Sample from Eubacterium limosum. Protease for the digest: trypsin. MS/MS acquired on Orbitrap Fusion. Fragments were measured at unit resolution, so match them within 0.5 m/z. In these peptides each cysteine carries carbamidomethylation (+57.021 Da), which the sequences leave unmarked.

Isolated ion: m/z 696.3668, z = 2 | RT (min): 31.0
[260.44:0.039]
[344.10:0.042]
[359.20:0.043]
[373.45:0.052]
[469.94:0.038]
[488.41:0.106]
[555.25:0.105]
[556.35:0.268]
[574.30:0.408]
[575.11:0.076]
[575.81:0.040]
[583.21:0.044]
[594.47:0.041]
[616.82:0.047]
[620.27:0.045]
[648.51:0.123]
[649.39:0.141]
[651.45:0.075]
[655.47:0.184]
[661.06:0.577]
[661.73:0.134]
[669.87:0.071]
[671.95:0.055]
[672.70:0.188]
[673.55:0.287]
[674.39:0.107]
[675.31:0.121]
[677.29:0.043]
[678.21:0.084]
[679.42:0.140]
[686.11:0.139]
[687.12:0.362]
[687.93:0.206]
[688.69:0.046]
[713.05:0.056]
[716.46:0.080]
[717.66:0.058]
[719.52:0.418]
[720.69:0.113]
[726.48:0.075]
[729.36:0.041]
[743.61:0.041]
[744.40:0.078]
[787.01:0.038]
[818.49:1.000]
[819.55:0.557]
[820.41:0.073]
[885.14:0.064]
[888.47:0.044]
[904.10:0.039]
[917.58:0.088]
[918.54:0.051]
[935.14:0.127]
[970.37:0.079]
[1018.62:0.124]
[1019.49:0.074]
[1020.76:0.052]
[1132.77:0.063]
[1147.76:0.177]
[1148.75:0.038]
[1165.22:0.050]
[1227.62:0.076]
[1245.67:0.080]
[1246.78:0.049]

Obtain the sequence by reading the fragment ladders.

Neutral precursor mass: 1390.719 Da, from m/z 696.3668 at charge 2+.

For the y series, read from the C-terminus and start from water plus a proton (19.018):
y2 260.44: +241.42 = a gap that fits K/Q + L/I (order open)
y3 373.45: +113.01 = L/I
y4 488.41: +114.96 = D
y5 648.51: +160.10 = C(+57.02)
y6 719.52: +71.01 = A
y7 818.49: +98.97 = V
y8 917.58: +99.09 = V
y9 1018.62: +101.04 = T
y10 1147.76: +129.14 = E
Mass difference, last y ion to MH+: 243.97 = a gap that fits D + E, or F + P, or L/I + M, or M(+15.99) + P (order open)

Start at 1.007 (a proton) and follow the b series from the N-terminus:
b? 574.30: +573.29 = residues not identified by this step
b? 673.55: +99.25 = V
b? 744.40: +70.85 = A
b? 1132.77: +388.37 = residues not identified by this step
b? 1245.67: +112.90 = L/I
Final b -> MH+ less water: 128.05 = K/Q

Putting the steps together: {243.97}ETVVACDLL(K/Q). This is not a full sequence. L = Leu or Ile.

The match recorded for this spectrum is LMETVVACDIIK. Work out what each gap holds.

LM accounts for the 243.97 gap (calc. 244.125).
Calculated mass 1390.720 Da; observed 1390.719 Da.

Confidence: almost certain
Ions assigned:
| m/z | ion |
|---|---|
| 260.44 | y2 |
| 373.45 | y3 |
| 488.41 | y4 |
| 556.35 | b5-18 |
| 574.30 | b5 |
| 575.11 | b5+i |
| 648.51 | y5 |
| 655.47 | b6-18 |
| 673.55 | b6 |
| 674.39 | b6+i |
| 687.12 | parent-18^2 |
| 716.46 | a7 |
| 719.52 | y6 |
| 720.69 | y6+i |
| 726.48 | b7-18 |
| 744.40 | b7 |
| 818.49 | y7 |
| 819.55 | y7+i |
| 917.58 | y8 |
| 918.54 | y8+i |
| 1018.62 | y9 |
| 1132.77 | b10 |
| 1147.76 | y10 |
| 1148.75 | y10+i |
| 1227.62 | b11-18 |
| 1245.67 | b11 |
| 1246.78 | b11+i |